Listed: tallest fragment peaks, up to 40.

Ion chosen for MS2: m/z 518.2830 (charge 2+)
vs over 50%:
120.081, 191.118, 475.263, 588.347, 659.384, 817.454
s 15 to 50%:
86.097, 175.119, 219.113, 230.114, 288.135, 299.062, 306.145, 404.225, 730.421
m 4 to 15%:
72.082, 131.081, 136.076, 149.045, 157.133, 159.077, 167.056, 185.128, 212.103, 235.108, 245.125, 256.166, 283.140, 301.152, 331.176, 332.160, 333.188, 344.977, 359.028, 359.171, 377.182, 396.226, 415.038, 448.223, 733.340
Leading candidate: AFSAALAAASR [0.99]
Calculated mass: 1034.5509 Da
Mass error: +0.5 ppm
Bonds covered: 8 of 10
Observed mass: 1034.551 Da
Residues whose order the peaks leave open: A1-F2, A9-S10
Assignments: 86.10 = L/I immonium, 120.08 = F immonium, 131.08 = SA-CO internal, 157.13 = AL-CO internal, 159.08 = SA internal, 175.12 = y1, 185.13 = AL internal, 191.12 = a2, 212.10 = SAA-H2O internal, 219.11 = b2, 230.11 = SAA internal, 235.11 = FS internal, 245.13 = y2-NH3, 256.17 = AAL internal, 288.14 = b3-H2O, 301.15 = AAAS internal, 306.15 = b3, 333.19 = y3, 359.17 = b4-H2O, 377.18 = b4, 404.23 = y4, 448.22 = b5, 475.26 = y5, 588.35 = y6, 659.38 = y7, 730.42 = y8, 817.45 = y9

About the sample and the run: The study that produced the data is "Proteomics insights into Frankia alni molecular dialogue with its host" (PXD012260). Species sampled: Frankia alni ACN14a. Recorded for this sample: strain: ACN14a. Digestion protease: trypsin. These spectra were measured on Q Exactive.